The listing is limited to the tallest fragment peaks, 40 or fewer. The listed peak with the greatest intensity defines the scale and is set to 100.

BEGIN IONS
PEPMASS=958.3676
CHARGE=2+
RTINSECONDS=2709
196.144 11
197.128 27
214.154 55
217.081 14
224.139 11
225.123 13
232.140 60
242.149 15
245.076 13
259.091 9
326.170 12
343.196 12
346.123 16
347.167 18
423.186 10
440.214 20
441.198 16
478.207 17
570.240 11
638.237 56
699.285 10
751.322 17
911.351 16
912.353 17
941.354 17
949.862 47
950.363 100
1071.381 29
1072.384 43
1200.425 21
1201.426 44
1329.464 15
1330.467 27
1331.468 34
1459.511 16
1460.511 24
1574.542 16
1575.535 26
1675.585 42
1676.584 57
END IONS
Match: QLTDEEEC(cam)C(cam)IC(cam)MDGR
Assignment confidence: confident, 99%
Close rivals: none close
Elemental formula: C72H118N22O31S4
Matched intensity: 62%
Bonds covered: 11 of 14
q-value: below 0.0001
Protein match: RING finger protein 141 (RNF141, Q8WVD5)
Location: 148-162
Species: Homo sapiens
Observed mass: 1914.721 Da
Identified fragments: 950.36 -> precursor-NH3^2+i | 232.14 -> y2 | 638.24 -> y5 | 214.15 -> a2 | 949.86 -> precursor-NH3^2 | 1071.38 -> y8 | 1200.43 -> y9 | 440.21 -> b4-H2O | 347.17 -> y3 | 912.35 -> y7+i | 751.32 -> y6 | 478.21 -> y4 | 911.35 -> y7 | 346.12 -> int. TDE | 441.20 -> b4-NH3 | 1329.46 -> y10 | 242.15 -> b2 | 217.08 -> int. TD | 225.12 -> b2-NH3 | 245.08 -> int. DE | 326.17 -> b3-NH3 | 343.20 -> b3 | 224.14 -> b2-H2O | 570.24 -> b5-NH3 | 699.29 -> b6-NH3 | 259.09 -> int. EE

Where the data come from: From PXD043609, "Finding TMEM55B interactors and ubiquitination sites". Species of origin: Homo sapiens. The sample: strain: U2OS; material: cells; genotype: overexpression of TMEM55B-GFP; extract: GFP immunoprecipitation, gel bands. Proteolysis: trypsin. Measured on Orbitrap Fusion Lumos (HCD).